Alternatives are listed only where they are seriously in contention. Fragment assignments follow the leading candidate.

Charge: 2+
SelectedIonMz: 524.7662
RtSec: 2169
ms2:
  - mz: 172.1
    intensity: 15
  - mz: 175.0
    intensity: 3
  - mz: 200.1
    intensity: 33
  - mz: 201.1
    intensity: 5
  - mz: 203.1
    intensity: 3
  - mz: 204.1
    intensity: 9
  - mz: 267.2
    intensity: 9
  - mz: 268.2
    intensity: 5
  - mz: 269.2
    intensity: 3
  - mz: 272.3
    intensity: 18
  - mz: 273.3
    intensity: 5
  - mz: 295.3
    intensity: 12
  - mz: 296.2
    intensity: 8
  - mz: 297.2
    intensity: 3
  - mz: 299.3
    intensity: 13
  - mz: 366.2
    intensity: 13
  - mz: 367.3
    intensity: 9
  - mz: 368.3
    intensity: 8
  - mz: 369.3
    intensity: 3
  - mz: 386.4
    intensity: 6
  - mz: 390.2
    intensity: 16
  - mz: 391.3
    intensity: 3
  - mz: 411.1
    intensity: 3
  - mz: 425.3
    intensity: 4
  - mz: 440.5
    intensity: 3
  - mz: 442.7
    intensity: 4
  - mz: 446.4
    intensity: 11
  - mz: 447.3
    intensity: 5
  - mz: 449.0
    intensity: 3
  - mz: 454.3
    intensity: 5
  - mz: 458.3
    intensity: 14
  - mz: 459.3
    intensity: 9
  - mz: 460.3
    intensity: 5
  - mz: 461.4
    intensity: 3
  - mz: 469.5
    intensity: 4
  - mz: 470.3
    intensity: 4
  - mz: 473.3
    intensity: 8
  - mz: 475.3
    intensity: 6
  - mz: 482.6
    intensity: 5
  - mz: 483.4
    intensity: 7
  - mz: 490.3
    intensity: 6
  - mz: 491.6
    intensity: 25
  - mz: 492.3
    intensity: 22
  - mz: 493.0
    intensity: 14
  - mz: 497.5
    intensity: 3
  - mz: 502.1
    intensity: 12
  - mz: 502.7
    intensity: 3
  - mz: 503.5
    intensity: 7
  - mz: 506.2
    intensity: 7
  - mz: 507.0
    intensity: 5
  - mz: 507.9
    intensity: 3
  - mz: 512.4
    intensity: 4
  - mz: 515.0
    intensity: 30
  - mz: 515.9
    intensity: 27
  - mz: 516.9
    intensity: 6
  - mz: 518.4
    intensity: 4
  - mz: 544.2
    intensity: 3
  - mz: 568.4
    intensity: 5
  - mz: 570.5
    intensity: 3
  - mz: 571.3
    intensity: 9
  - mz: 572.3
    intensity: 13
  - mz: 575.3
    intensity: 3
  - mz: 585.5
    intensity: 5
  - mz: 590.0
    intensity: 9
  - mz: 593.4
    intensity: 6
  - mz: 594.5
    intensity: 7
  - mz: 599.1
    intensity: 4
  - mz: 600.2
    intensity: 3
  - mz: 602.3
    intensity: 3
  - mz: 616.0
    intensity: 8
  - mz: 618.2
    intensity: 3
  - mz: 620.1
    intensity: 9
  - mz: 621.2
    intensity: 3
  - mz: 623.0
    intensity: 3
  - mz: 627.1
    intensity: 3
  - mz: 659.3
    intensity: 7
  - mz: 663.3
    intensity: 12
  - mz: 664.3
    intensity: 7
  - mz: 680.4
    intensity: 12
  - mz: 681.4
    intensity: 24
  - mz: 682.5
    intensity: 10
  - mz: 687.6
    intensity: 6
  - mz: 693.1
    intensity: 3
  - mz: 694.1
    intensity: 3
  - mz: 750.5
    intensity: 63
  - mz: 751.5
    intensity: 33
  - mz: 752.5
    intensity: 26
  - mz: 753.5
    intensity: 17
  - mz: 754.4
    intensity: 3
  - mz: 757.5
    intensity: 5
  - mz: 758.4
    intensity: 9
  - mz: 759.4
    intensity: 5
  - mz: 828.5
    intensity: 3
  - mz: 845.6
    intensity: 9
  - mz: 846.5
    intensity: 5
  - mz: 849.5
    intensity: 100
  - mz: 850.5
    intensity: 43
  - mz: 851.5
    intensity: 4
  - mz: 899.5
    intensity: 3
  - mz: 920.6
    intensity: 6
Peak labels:
| m/z | ion |
|---|---|
| 172.1 | a2 |
| 200.1 | b2 |
| 204.1 | y2 |
| 299.3 | b3 |
| 390.2 | y3 |
| 391.3 | y3 13C |
| 659.3 | b6 |
| 663.3 | y5 |
| 750.5 | y6 |
| 751.5 | y6 13C |
| 845.6 | b7 |
| 846.5 | b7 13C |
| 849.5 | y7 |
| 850.5 | y7 13C |
First choice: (cam)-AAVSC(cam)LWGK [fair, 75%]

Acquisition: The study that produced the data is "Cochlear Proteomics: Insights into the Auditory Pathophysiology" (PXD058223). The sample analysed here came from Mus musculus. The sample: strain: BALB/c; material: cochlea. Proteolysis was carried out with trypsin. Instrument: LTQ Orbitrap Velos (fragmentation by CID). MS2 resolution: low (0.5 m/z tolerance).